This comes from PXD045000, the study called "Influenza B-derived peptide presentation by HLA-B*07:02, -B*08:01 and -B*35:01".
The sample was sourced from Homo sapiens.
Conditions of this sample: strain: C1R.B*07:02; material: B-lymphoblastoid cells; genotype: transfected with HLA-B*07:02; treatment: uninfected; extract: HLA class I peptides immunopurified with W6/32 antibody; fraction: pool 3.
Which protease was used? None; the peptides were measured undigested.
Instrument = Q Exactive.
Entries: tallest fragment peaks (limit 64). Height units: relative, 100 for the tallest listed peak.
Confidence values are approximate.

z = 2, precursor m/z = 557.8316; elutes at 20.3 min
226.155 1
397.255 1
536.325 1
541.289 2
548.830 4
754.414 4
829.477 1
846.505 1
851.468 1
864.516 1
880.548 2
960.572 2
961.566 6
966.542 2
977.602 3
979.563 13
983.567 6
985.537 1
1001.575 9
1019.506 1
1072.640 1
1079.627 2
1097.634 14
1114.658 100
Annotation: precursor 1114.658, b8 983.567, precursor-H2O 2+ 548.830, y8 977.602, b8-NH3 966.542, y7 880.548, y8-NH3 960.572, b7-NH3 829.477, b7 846.505
Likeliest peptide: HPRTRVVHL (fairly confident)
Modified residues: none
Formula: C49H83N19O11
Precursor error: -3.0 ppm
Matched intensity: 67%
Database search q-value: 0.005
Protein: Protein RRP5 homolog (PDCD11, Q14690)
Location: 335-343
Residues the ladder does not order: R3-V7